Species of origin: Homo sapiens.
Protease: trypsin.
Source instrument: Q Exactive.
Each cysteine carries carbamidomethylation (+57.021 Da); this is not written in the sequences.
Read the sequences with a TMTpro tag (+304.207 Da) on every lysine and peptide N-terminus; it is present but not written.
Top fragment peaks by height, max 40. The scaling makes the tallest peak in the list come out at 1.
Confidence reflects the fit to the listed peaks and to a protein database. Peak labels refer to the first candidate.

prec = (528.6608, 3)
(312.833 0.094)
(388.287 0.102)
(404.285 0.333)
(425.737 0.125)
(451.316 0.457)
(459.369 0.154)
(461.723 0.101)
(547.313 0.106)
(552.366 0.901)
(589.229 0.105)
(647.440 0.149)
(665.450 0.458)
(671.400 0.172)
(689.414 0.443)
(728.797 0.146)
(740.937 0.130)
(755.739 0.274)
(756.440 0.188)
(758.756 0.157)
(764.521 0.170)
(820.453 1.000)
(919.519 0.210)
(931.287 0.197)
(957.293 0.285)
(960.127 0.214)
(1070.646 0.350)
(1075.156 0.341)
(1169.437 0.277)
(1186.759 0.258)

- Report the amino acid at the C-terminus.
  The residue is lysine (K).

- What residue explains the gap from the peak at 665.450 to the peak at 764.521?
  The interval measures 99.071 and matches valine (V), residue mass 99.068.

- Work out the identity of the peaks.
  451.316 is y1, 552.366 is y2, 665.450 is y3, 764.521 is y4, 404.285 is b1, 689.414 is b4, 820.453 is b5, 919.519 is b6, 647.440 is y3-18, 671.400 is b4-18

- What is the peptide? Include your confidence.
  1) VPTSMVLTK: 0.99

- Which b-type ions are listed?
  b1, b4, b5 and b6.